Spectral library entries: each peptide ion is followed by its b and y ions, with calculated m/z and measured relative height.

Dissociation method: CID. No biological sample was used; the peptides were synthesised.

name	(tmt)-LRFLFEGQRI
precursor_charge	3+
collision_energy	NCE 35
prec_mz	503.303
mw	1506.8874
250.181	25 b2++
453.792	25 b5++
473.283	75 y4
518.313	100 b6++
546.824	25 b7++
602.326	50 y5
610.853	75 b8++
749.394	25 y6

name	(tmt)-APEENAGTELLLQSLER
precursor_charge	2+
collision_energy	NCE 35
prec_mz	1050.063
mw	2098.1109
301.207	10 b1
398.260	1 b2
417.246	2 y3
504.278	9 y4
527.303	15 b3
629.854	1 y11++
632.336	11 y5
656.345	18 b4
745.420	23 y6
770.388	21 b5
841.425	17 b6
858.504	20 y7
898.447	9 b7
899.963	10 y16++
971.588	35 y8
999.494	6 b8
1100.631	19 y9
1128.537	29 b9
1201.679	13 y10
1241.621	25 b10
1258.700	48 y11
1329.737	28 y12
1354.705	26 b11
1443.780	36 y13
1467.789	16 b12
1572.823	22 y14
1595.848	9 b13
1682.880	2 b14
1701.865	4 y15
1795.964	1 b15
1798.918	100 y16
1925.006	13 b16

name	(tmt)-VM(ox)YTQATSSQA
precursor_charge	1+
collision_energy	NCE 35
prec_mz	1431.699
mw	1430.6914
476.274	9 b2
564.262	3 y6
639.337	16 b3
692.321	4 y7
740.385	30 b4
793.369	4 y8
868.444	70 b5
939.481	81 b6
956.432	3 y9
1040.528	89 b7
1103.467	4 y10
1127.560	53 b8
1214.592	43 b9
1342.651	100 b10

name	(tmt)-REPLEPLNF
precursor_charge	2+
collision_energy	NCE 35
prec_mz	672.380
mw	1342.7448
280.129	7 y2
363.229	4 b4++
386.271	11 b1
393.213	2 y3
427.750	23 b5++
476.277	15 b6++
490.266	22 y4
515.314	16 b2
532.819	52 b7++
589.840	100 b8++
612.367	2 b3
619.309	4 y5
725.451	9 b4
829.445	10 y7
854.493	50 b5
951.546	1 b6
1064.630	15 b7
1178.673	2 b8

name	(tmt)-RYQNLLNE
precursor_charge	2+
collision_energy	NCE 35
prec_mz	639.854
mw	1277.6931
262.103	7 y2
375.187	2 y3
386.271	7 b1
396.222	17 b4++
452.764	40 b5++
488.271	1 y4
509.306	39 b6++
549.335	5 b2
566.327	100 b7++
602.314	4 y5
677.393	6 b3
791.436	7 b4
904.520	12 b5
1017.604	24 b6
1131.647	2 b7

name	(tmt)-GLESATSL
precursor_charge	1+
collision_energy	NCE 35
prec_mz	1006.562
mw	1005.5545
287.192	3 b1
400.276	19 b2
529.318	67 b3
616.350	61 b4
687.387	83 b5
788.435	100 b6
875.467	69 b7

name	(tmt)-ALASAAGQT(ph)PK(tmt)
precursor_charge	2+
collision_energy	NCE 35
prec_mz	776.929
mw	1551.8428
301.207	2 b1
376.276	8 y1
414.291	4 b2
455.733	1 y6++
473.328	100 y2
485.328	5 b3
572.361	4 b4
626.829	1 y10++
643.398	39 b5
654.343	2 y3
714.435	12 b6
839.423	4 y5
899.515	6 b8
910.460	15 y6
981.497	5 y7
1068.529	3 y8
1080.529	3 b9
1139.566	2 y9
1177.582	1 b10
1252.650	1 y10

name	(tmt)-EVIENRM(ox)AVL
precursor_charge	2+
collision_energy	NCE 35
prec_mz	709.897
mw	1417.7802
231.170	1 y2
359.213	20 b1
360.197	1 y6++
458.281	20 b2
485.780	22 b6++
559.297	7 b7++
571.365	23 b3
594.816	22 b8++
605.344	2 y5
644.350	78 b9++
700.408	100 b4
719.387	27 y6
814.451	7 b5
848.429	8 y7
961.514	15 y8
970.552	5 b6
1060.582	16 y9
1188.624	1 b8

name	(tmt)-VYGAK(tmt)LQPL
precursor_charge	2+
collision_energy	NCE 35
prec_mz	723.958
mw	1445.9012
229.155	2 y2
329.239	5 b1
489.313	8 b5++
492.302	3 b2
545.855	9 b6++
549.323	1 b3
609.884	100 b7++
620.361	1 b4
658.411	1 b8++
827.555	1 y5
955.614	4 y7
977.618	2 b5
1090.703	3 b6
1118.677	7 y8
1218.761	5 b7

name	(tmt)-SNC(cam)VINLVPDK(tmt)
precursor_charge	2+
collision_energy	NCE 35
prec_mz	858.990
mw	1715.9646
376.276	49 y1
431.245	3 b2
491.303	2 y2
588.355	100 y3
591.276	7 b3
687.424	21 y4
690.344	16 b4
800.508	8 y5
803.428	21 b5
914.551	13 y6
917.471	21 b6
1027.635	10 y7
1030.555	41 b7
1126.703	3 y8
1129.624	89 b8
1286.734	1 y9
1341.703	24 b10

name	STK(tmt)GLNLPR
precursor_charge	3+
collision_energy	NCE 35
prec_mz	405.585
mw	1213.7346
175.119	3 y1
189.087	5 b2
250.153	2 y4++
272.172	10 y2
273.676	2 b3++
302.187	4 b4++
306.695	4 y5++
335.206	13 y6++
358.729	36 b5++
385.256	28 y3
415.750	4 b6++
472.292	3 b7++
499.299	100 y4
513.835	38 y7++
520.819	5 b8++
546.345	7 b3
603.366	4 b4
612.383	4 y5
669.404	10 y6

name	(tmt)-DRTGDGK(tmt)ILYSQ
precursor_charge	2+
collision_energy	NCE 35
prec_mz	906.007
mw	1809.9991
345.197	2 b1
501.298	2 b2
594.841	3 b7++
651.383	5 b8++
659.367	3 b4
707.925	9 b9++
733.912	17 y11++
774.394	100 b5
789.456	12 b10++
831.416	1 b6
832.972	12 b11++
980.598	1 y6
1037.619	96 y7
1152.646	2 y8
1209.668	1 y9
1310.715	1 y10
1466.816	1 y11

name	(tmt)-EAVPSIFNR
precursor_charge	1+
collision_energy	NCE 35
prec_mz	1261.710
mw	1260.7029
359.213	4 b1
430.250	23 b2
436.230	1 y3
529.318	54 b3
549.314	3 y4
626.371	2 b4
713.403	12 b5
733.399	19 y6
826.487	18 b6
832.468	8 y7
903.505	100 y8
973.556	15 b7
1087.599	42 b8